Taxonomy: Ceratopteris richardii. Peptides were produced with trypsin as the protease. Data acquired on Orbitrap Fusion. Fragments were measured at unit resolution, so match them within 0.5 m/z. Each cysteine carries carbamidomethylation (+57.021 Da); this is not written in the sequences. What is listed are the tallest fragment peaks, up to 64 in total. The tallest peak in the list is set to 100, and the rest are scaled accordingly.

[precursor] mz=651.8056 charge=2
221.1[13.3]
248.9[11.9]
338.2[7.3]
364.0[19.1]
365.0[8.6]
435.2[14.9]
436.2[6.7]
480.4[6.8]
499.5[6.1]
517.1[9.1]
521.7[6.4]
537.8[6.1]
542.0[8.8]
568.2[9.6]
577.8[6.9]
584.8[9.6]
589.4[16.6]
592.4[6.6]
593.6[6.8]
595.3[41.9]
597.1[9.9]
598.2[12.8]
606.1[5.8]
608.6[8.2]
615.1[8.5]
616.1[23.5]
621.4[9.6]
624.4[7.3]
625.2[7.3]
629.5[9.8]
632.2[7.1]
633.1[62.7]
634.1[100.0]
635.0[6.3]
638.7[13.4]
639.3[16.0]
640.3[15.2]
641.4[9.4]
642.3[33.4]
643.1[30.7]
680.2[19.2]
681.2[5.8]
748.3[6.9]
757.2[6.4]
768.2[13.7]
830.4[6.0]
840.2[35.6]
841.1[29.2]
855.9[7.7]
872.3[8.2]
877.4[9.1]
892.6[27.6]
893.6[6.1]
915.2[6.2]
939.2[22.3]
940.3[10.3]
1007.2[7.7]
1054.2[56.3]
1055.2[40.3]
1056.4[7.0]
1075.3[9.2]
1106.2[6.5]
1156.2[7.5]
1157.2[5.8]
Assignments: 221.1 is a2; 248.9 is b2; 364.0 is b3; 435.2 is a4; 517.1 is y4; 680.2 is y5; 681.2 is y5 isotope; 768.2 is b6-H2O; 840.2 is y6; 915.2 is b7; 939.2 is y7; 940.3 is y7 isotope; 1054.2 is y8; 1055.2 is y8 isotope; 1156.2 is b9; 1157.2 is b9 isotope
Peptide candidates:
* TFDVCYEQLK, 0.99
Modifications: only the fixed ones
Molecular formula: C58H87N13O19S
Precursor error: +0.4 ppm
Intensity explained: 30%
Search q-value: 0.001
Protein match: Triosephosphate isomerase, chloroplastic (KP509_23G018900, A0A8T2RXI3)
Residues: 197-206
Species: Ceratopteris richardii